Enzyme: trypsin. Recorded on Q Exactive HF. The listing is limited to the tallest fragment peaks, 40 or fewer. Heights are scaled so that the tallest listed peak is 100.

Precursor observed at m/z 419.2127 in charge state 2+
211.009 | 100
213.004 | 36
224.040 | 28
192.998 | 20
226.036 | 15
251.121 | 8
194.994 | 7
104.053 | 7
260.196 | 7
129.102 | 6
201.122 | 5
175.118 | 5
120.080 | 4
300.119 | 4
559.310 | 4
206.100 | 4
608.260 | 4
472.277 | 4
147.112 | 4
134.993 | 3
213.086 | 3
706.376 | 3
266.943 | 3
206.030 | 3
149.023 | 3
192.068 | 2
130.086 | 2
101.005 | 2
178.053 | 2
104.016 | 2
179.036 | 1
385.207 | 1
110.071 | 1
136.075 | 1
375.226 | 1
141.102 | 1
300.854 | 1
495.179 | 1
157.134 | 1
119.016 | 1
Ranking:
* MFSPDIK (confidence 90%)
Elemental formula: C38H60N8O11S; Error: +0.7 ppm; Backbone bonds with an ion: 6 of 6; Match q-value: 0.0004; Neutral mass: 836.411 Da; Stretches of unproven order: none
Assigned peaks:
* 147.112 = y1 +K
* 260.196 = y2 +I
* 375.226 = y3 +D
* 472.277 = y4 +P
* 559.310 = y5 +S
* 706.376 = y6 +F
* 129.102 = y1-H2O
* 130.086 = y1-NH3
* 251.121 = a2
* 104.053 = imm. M
* 120.080 = imm. F